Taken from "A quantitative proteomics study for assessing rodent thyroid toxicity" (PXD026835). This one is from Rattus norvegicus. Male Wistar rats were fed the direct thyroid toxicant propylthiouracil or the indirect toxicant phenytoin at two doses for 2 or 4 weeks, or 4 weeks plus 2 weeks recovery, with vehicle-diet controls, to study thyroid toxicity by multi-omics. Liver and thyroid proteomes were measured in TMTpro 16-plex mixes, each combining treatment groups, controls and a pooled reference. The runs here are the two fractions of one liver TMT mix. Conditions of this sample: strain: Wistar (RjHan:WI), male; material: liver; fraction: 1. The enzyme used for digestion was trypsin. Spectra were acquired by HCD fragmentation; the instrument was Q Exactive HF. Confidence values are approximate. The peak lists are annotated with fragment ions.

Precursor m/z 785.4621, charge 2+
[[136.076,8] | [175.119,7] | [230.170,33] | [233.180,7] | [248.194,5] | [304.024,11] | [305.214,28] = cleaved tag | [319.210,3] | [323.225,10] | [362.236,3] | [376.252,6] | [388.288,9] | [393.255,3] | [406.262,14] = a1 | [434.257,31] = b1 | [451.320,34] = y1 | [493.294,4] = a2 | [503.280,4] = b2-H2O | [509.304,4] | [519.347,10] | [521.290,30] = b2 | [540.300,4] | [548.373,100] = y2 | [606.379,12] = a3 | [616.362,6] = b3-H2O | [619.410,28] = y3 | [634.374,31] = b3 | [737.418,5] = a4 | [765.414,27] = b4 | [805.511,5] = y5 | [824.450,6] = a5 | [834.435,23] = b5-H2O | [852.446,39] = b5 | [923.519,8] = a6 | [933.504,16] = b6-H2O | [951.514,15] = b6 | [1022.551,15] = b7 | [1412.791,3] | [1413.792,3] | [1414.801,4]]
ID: (tmtpro)-ESLMSVAPK(tmtpro)
Match confidence: 0.99
Elemental formula: C57[13C]14H122N12[15N]4O20S
Monoisotopic mass: 1568.9093 Da
Precursor error: +0.2 ppm
Intensity explained: 78%
Taxon: Rattus norvegicus
Observed mass: 1568.910 Da
Residues the ladder does not order: none